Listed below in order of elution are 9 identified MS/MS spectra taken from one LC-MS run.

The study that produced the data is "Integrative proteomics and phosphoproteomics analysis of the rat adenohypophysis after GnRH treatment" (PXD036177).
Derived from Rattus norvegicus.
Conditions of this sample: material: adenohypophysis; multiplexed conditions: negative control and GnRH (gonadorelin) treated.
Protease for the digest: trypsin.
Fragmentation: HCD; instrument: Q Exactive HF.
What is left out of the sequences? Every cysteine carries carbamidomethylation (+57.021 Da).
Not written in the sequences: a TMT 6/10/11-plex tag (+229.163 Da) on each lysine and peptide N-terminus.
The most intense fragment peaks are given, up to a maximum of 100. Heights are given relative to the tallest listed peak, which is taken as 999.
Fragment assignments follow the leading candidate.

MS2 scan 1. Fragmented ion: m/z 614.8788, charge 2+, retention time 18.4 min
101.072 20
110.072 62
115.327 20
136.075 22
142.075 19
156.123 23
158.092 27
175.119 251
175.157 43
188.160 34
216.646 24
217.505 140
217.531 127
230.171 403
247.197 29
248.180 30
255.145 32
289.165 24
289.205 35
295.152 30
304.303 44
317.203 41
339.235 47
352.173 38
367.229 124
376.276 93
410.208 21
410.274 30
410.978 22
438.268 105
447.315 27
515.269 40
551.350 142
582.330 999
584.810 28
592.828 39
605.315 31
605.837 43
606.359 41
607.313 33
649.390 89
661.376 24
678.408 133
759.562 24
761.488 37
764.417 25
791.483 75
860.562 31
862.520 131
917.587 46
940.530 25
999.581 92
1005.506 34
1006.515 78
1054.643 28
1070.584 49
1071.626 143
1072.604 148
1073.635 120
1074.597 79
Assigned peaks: 175.119 = y1+ +R | 678.408 = y6+ | 791.483 = y7+ +L | 862.520 = y8+ +A | 367.229 = b1+ +H | 438.268 = b2+ +A | 551.350 = b3+ +L | 761.488 = b5+ +PL | 860.562 = b6+ +V | 917.587 = b7+ +G | 1054.643 = b8+ +H | 158.092 = y1-NH3+ | 295.152 = y2-NH3+ | 352.173 = y3-NH3+ | 661.376 = y6-NH3+ | 339.235 = a1+ | 410.274 = a2+ | 606.359 = parent-NH3++ | 110.072 = imm(H) | 230.171 = whole tag
Candidate: HALPLVGHR
Reliability: confident, 99%

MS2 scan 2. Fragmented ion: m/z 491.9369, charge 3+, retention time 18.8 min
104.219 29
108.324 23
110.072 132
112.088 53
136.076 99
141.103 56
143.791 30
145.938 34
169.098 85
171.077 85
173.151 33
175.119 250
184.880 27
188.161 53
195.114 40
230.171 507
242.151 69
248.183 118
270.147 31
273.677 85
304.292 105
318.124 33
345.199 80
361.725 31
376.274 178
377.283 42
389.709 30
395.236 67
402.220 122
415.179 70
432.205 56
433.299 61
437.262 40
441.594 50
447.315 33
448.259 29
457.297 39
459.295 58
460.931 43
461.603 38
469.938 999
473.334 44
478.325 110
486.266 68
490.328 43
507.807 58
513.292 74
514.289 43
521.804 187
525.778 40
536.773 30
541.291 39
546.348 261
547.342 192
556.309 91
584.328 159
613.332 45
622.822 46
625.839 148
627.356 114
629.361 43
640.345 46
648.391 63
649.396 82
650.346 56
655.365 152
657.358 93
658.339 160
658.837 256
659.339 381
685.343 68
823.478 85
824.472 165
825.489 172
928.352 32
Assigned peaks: 175.119 = y1+ +R | 432.205 = y3+ +PC | 395.236 = y4++ +K | 541.291 = y6++ +YE | 685.343 = b3+ +YYE | 521.804 = b4++ +K | 650.346 = b6++ +PC | 318.124 = y2-NH3+ | 415.179 = y3-NH3+ | 513.292 = b4-NH3++ | 486.266 = parent-NH3+++ | 112.088 = imm(R-NH3) | 136.076 = imm(Y) | 230.171 = whole tag
Candidate: YYEKPCR
Reliability: probable, 85%
Probable co-eluting peptide: DPAAAPATGNK (3+), giving 376.274 = y1+ | 547.342 = y3+ | 584.328 = b4+ | 648.391 = y4+ | 655.365 = b5+

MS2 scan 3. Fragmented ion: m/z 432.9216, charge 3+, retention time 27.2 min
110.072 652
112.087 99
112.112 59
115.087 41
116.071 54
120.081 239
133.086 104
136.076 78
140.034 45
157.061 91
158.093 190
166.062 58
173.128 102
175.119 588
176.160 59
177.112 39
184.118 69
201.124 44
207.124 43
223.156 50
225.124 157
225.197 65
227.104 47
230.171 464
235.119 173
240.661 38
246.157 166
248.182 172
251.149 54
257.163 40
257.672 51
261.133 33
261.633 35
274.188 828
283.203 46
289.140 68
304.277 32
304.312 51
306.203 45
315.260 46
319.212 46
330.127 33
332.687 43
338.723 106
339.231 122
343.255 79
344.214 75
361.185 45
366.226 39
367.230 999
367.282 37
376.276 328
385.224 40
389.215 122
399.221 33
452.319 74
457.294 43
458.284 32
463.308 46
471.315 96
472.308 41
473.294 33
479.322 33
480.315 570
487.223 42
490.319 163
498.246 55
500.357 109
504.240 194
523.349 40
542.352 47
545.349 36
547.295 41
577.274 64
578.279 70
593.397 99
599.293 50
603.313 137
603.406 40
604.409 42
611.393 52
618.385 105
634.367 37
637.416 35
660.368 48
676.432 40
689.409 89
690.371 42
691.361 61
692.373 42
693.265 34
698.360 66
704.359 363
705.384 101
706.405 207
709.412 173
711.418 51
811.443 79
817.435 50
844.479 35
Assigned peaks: 175.119 = y1+ +R | 274.188 = y2+ +V | 389.215 = y3+ +D | 504.240 = y4+ +D | 603.313 = y5+ +V | 704.359 = y6+ +T | 817.435 = y7+ +L | 367.230 = b1+ +H | 184.118 = b1++ | 480.315 = b2+ +I | 240.661 = b2++ | 593.397 = b3+ +L | 158.093 = y1-NH3+ | 257.163 = y2-NH3+ | 676.432 = b4-H2O+ | 338.723 = b4-H2O++ | 339.231 = a1+ | 452.319 = a2+ | 173.128 = internal-TV-CO | 201.124 = internal-TV | 330.127 = internal-VDD | 110.072 = imm(H) | 112.087 = imm(R-NH3) | 230.171 = whole tag
Candidate: HILTVDDVR
Reliability: confident, 99%

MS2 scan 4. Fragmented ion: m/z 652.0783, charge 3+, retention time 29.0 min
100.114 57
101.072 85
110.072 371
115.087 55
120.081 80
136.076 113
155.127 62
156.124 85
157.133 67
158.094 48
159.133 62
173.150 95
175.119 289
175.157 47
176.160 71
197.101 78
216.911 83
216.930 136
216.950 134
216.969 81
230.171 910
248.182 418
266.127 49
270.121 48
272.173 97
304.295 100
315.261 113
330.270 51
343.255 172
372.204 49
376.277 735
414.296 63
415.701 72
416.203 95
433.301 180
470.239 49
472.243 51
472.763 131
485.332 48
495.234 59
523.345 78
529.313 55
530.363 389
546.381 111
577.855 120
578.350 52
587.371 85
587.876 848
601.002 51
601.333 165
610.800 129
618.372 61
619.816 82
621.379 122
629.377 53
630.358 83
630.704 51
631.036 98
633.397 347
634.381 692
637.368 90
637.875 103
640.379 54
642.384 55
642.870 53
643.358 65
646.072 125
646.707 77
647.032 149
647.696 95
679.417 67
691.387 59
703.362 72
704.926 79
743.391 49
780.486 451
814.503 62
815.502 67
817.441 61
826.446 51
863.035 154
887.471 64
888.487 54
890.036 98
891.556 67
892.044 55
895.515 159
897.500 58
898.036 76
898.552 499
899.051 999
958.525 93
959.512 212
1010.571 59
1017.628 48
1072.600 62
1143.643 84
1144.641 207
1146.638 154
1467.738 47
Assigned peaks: 376.277 = y1+ +K | 433.301 = y2+ +G | 546.381 = y3+ +L | 780.486 = y5+ +SF | 895.515 = y6+ +D | 530.363 = b3++ +KKD | 587.876 = b4++ +D | 704.926 = b6++ +SF | 646.072 = parent-H2O+++ | 120.081 = imm(F) | 230.171 = whole tag
Candidate: KKDDSFLGK
Reliability: confident, 98%

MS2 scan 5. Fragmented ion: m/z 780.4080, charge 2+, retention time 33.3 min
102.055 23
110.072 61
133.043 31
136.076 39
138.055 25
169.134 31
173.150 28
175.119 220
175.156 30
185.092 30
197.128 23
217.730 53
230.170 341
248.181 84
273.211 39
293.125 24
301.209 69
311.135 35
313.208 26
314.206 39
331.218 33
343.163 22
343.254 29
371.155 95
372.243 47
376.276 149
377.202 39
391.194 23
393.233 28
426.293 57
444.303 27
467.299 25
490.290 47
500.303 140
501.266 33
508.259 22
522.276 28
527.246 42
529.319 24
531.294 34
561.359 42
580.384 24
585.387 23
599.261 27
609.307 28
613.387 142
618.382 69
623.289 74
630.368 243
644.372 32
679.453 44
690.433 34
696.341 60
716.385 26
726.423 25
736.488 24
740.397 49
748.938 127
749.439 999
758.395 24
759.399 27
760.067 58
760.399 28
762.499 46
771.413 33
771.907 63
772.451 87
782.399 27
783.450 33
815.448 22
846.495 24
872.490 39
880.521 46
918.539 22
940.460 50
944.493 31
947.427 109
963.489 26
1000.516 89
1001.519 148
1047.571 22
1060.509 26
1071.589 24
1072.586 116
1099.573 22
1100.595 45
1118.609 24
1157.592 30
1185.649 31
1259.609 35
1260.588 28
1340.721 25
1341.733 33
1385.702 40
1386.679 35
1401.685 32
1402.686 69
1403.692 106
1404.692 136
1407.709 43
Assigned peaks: 175.119 = y1+ +R | 391.194 = y3+ +TD | 947.427 = y8+ | 1060.509 = y9+ +L | 1259.609 = y11+ +AQ | 301.209 = b1+ +A | 372.243 = b2+ +A | 500.303 = b3+ +Q | 613.387 = b4+ +L | 1385.702 = b11+ | 273.211 = a1+ | 102.055 = imm(E) | 133.043 = imm(C(cam)) | 230.170 = whole tag
Candidate: AAQLPGLCETDR
Reliability: confident, 99%

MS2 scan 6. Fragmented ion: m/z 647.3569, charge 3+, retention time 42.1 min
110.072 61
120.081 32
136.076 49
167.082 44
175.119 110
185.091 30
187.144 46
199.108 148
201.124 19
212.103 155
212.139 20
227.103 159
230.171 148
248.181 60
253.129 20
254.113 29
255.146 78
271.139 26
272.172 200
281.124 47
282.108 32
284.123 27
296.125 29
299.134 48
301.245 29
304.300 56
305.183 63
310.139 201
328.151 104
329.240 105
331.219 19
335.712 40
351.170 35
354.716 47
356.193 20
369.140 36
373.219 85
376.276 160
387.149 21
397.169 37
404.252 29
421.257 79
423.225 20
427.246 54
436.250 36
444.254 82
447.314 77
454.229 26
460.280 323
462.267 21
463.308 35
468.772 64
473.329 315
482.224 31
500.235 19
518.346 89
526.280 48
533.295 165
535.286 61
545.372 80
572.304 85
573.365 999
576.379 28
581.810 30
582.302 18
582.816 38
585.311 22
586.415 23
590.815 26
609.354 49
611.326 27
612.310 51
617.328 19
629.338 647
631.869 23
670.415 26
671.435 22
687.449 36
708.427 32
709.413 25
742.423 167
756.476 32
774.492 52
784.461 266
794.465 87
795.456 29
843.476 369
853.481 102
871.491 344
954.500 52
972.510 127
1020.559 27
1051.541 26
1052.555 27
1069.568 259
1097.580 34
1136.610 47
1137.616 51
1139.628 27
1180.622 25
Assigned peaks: 175.119 = y1+ +R | 272.172 = y2+ +P | 373.219 = y3+ +T | 444.254 = y4+ +A | 629.338 = y6+ +GQ | 742.423 = y7+ +L | 843.476 = y8+ +T | 972.510 = y9+ +E | 1069.568 = y10+ +P | 535.286 = y10++ | 329.240 = b1+ +V | 460.280 = b2+ +M | 573.365 = b3+ +L | 670.415 = b4+ +P | 784.461 = b5+ +N | 871.491 = b6+ +S | 1097.580 = b8+ +PE | 255.146 = y2-NH3+ | 356.193 = y3-NH3+ | 611.326 = y6-H2O+ | 612.310 = y6-NH3+ | 954.500 = y9-H2O+ | 526.280 = y10-H2O++ | 853.481 = b6-H2O+ | 1180.622 = b9-H2O+ | 301.245 = a1+ | 545.372 = a3+ | 167.082 = internal-SP-H2O | 185.091 = internal-SP | 199.108 = internal-TP | 212.103 = internal-PN | 227.103 = internal-PE | 281.124 = internal-PNS-H2O | 299.134 = internal-PNS | 310.139 = internal-PET-H2O | 328.151 = internal-PET | 230.171 = whole tag
Candidate: VMLPNSPETLGQATPR
Reliability: confident, 99%
Probable co-eluting peptide: ELHVVEEVSTLPK (3+), giving 376.276 = y1+ | 473.329 = y2+ | 586.415 = y3+ | 609.354 = b3+ | 708.427 = b4+ | 774.492 = y5+

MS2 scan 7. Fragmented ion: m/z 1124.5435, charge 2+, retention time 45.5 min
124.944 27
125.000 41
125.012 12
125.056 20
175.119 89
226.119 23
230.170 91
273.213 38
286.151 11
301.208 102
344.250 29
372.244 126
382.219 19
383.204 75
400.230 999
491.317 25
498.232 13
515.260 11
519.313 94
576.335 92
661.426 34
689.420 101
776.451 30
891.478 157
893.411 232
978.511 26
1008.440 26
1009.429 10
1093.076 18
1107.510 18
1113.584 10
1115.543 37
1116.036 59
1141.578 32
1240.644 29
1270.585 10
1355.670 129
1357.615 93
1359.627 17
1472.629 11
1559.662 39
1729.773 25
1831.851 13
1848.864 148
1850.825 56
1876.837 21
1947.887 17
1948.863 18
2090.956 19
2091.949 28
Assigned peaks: 175.119 = y1+ +R | 400.230 = y3+ +PQ | 515.260 = y4+ +D | 893.411 = y8+ | 1008.440 = y9+ +D | 1107.510 = y10+ +V | 1357.615 = y12+ +SY | 1472.629 = y13+ +D | 1559.662 = y14+ +S | 1729.773 = y16+ +GI | 1876.837 = y17+ +F | 1947.887 = y18+ +A | 301.208 = b1+ +A | 372.244 = b2+ +A | 519.313 = b3+ +F | 576.335 = b4+ +G | 689.420 = b5+ +I | 776.451 = b6+ +S | 891.478 = b7+ +D | 978.511 = b8+ +S | 1141.578 = b9+ +Y | 1240.644 = b10+ +V | 1355.670 = b11+ +D | 1848.864 = b16+ | 286.151 = y2-NH3+ | 382.219 = y3-H2O+ | 383.204 = y3-NH3+ | 498.232 = y4-NH3+ | 273.213 = a1+ | 344.250 = a2+ | 491.317 = a3+ | 661.426 = a5+ | 1113.584 = a9+ | 1115.543 = parent-H2O++ | 1116.036 = parent-NH3++ | 226.119 = internal-PQ | 230.170 = whole tag
Candidate: AAFGISDSYVDGSSFDPQR
Reliability: confident, 99%

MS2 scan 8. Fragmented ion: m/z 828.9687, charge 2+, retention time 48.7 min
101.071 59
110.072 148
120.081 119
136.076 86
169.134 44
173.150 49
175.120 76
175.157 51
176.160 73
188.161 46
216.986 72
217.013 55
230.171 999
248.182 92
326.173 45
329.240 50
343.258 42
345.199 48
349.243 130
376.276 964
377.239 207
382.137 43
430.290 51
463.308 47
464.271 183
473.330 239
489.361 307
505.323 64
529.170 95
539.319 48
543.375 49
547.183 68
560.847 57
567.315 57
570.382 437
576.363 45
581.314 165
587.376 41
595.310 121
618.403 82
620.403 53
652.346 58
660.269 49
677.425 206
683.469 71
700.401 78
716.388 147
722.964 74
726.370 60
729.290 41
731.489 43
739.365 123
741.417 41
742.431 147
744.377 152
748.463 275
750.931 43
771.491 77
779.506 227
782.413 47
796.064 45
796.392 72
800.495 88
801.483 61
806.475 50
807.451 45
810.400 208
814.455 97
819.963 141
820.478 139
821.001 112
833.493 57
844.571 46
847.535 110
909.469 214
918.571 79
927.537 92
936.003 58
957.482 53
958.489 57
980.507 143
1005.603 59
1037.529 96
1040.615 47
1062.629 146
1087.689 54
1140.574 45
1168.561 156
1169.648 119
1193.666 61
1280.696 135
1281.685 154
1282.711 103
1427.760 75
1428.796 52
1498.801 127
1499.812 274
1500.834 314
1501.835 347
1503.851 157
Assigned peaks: 376.276 = y1+ +K | 489.361 = y2+ +L | 620.403 = y3+ +M | 677.425 = y4+ +G | 748.463 = y5+ +A | 847.535 = y6+ +V | 918.571 = y7+ +A | 1005.603 = y8+ +S | 1062.629 = y9+ +G | 1193.666 = y10+ +M | 1280.696 = y11+ +S | 377.239 = b1+ +F | 464.271 = b2+ +S | 595.310 = b3+ +M | 739.365 = b5+ +GS | 810.400 = b6+ +A | 909.469 = b7+ +V | 980.507 = b8+ +A | 1037.529 = b9+ +G | 1168.561 = b10+ +M | 349.243 = a1+ | 567.315 = a3+ | 782.413 = a6+ | 1140.574 = a10+ | 819.963 = parent-H2O++ | 120.081 = imm(F) | 230.171 = whole tag
Candidate: FSMGSAVAGMLK
Reliability: confident, 99%

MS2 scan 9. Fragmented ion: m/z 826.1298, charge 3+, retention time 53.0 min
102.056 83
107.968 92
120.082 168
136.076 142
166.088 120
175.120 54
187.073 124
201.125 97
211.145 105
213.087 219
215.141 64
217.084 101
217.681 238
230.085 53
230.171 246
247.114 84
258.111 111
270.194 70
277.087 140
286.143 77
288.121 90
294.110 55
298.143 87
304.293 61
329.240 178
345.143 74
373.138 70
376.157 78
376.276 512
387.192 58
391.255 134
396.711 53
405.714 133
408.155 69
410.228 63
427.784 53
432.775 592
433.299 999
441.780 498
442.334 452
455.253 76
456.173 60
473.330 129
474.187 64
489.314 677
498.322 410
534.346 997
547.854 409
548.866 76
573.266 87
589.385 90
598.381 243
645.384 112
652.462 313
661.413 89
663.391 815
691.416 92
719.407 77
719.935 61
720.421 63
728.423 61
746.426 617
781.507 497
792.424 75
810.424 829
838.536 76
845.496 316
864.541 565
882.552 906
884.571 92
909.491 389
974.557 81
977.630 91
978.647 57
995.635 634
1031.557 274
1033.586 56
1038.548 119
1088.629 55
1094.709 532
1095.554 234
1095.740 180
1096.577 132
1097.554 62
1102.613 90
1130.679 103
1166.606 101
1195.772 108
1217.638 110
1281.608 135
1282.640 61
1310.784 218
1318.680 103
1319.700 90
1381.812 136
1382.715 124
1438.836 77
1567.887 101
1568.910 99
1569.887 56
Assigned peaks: 376.276 = y1+ +K | 433.299 = y2+ +G | 534.346 = y3+ +T | 663.391 = y4+ +E | 810.424 = y5+ +M(ox) | 405.714 = y5++ | 909.491 = y6+ +V | 455.253 = y6++ | 1038.548 = y7+ +E | 1095.554 = y8+ +G | 1166.606 = y9+ +A | 1281.608 = y10+ +D | 329.240 = b1+ +V | 652.462 = b4+ +LPL | 781.507 = b5+ +E | 882.552 = b6+ +T | 995.635 = b7+ +L | 1094.709 = b8+ +V | 1195.772 = b9+ +T | 1310.784 = b10+ +D | 1381.812 = b11+ +A | 1438.836 = b12+ +G | 1567.887 = b13+ +E | 645.384 = y4-H2O+ | 746.426 = y5-CH4SO+ | 792.424 = y5-H2O+ | 396.711 = y5-H2O++ | 845.496 = y6-CH4SO+ | 1031.557 = y8-CH4SO+ | 1318.680 = y11-CH4SO+ | 864.541 = b6-H2O+ | 977.630 = b7-H2O+ | 187.073 = internal-DA | 201.125 = internal-VT | 211.145 = internal-LP | 215.141 = internal-TL | 217.084 = internal-TD | 247.114 = internal-VM(ox) | 258.111 = internal-AGE | 277.087 = internal-M(ox)E | 286.143 = internal-GEV | 288.121 = internal-TDA | 345.143 = internal-TDAG | 373.138 = internal-DAGE | 376.157 = internal-EVM(ox) | 387.192 = internal-VTDA | 102.056 = imm(E) | 230.171 = whole tag
Candidate: VLPLETLVTDAGEVM(ox)ETGK
Reliability: confident, 99%